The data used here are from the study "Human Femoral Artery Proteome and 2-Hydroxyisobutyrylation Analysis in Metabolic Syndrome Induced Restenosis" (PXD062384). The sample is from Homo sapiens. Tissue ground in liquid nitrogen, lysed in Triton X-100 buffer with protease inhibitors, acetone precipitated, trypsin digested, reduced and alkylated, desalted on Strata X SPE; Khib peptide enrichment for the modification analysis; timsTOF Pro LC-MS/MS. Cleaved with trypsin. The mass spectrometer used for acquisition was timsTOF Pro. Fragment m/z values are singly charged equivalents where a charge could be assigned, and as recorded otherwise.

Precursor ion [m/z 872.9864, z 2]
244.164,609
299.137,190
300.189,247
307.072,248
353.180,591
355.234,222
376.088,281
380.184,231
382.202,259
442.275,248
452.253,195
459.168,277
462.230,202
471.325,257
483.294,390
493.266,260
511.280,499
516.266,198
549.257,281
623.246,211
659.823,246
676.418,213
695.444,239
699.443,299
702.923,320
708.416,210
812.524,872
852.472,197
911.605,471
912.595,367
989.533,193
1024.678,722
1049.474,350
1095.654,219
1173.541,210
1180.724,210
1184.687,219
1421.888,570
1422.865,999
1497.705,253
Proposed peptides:
1) YC(cam)PNSVLVIIDVKPK (high)
PTMs: carbamidomethylation on C2 | Formula: C80H133N19O22S | Monoisotopic mass: 1743.9593 Da | Precursor mass error: -0.6 ppm | Intensity explained: 36% | Backbone bonds with an ion: 7 of 14 | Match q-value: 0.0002 | Source protein: 26S proteasome non-ATPase regulatory subunit 7 (PSMD7, P51665) | Position in protein: 115-129 | Species: Homo sapiens | Measured neutral mass: 1743.958 Da | Residues whose order the peaks leave open: Y1-C2, P3-V6, I10-D11, V12-K13, P14-K15
Peaks accounted for: 244.16 is y2+ | 299.14 is PNS internal | 355.23 is y3-NH3+ | 459.17 is C(cam)PNS internal | 471.33 is y4+ | 699.44 is y6+ | 702.92 is y13-NH3++ | 812.52 is y7+ | 911.61 is y8+ | 1024.68 is y9+ | 1421.89 is y13+